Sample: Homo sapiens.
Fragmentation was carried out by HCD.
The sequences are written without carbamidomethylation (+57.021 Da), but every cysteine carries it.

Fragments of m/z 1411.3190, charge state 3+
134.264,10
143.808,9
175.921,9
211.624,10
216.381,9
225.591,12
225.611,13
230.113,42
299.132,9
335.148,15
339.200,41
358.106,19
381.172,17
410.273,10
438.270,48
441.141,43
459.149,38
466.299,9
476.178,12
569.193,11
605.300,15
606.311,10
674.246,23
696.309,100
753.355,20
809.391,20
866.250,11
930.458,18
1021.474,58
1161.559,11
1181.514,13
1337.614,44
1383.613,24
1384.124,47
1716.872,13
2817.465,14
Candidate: CDVTQ[+0.9840]SQPLGAVPLPPADCVLSTLCLDAACPDLPTYCR
Match confidence: 0.30
Lower-ranked matches: CDVTQSQ[+0.9840]PLGAVPLPPADCVLSTLCLDAACPDLPTYCR - 0.20; CDVTQSQPLGAVPLPPADCVLSTLCLDAACPDLPTYCR at M+1 - 0.10
Peak assignments, taking the likeliest candidate: {"696.309": "y_5", "1021.474": "y_8", "438.270": "int(PLGAV)", "339.200": "int(QPL)", "674.246": "b_6-H2O", "809.391": "y_6", "381.172": "int(PPAD)", "335.148": "y_2", "476.178": "b_4"}